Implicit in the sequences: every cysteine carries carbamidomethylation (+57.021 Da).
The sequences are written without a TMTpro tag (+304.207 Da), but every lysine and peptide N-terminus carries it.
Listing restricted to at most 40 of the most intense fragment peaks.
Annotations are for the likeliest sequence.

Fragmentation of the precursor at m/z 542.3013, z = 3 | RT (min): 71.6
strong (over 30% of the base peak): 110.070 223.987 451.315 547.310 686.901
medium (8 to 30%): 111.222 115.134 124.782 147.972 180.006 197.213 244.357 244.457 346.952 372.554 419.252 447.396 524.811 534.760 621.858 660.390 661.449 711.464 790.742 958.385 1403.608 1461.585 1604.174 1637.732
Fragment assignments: 451.315 [y1 +K], 661.449 [y3 +PL], 419.252 [b2 +GG], 547.310 [b3 +Q], 660.390 [b4 +L], 110.070 [imm(H)]
Best match: GGQLHS(+79.97)PLK, 99%
Modifications: phosphorylation on S6
Theoretical neutral mass: 1623.8995 Da
Matched intensity: 33%
Bond coverage: 5 of 8
From protein: Protein FAM209A (FAM209A, Q5JX71)
Residues: 92-100
Precursor neutral mass: 1623.882 Da
Stretches of unproven order: G1-G2, H5-S6, P7-L8

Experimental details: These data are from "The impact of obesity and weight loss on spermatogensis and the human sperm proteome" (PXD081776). The sample was prepared from Homo sapiens. Protease used: trypsin. Fragmentation by HCD; spectra measured on Q Exactive.